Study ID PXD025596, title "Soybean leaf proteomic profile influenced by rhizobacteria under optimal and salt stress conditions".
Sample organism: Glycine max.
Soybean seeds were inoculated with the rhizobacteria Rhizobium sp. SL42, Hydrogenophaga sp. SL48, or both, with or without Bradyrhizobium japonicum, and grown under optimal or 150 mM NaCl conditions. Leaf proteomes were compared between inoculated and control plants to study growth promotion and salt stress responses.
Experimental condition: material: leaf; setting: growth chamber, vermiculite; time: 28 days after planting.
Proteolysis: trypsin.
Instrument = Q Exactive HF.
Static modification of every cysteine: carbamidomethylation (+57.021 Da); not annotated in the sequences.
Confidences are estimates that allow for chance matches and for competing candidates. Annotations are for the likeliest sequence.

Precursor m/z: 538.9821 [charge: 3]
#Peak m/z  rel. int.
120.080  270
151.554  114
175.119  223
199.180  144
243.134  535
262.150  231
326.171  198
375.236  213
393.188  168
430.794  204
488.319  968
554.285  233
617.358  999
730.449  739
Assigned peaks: 617.358 = y(5), 488.319 = y(4), 730.449 = y(6), 243.134 = internal IE, 554.285 = b(5)-H2O, 262.150 = y(2), 175.119 = y(1), 375.236 = y(3), 326.171 = b(3)-H2O
Peptide call: ETLIDLTVIEILSR, probable, 90%
Mods: none | Calculated monoisotopic mass: 1613.9240 Da | Error: +0.3 ppm | Matched intensity: 83% | Cleavages seen: 6 of 13 | Precursor neutral mass: 1613.924 Da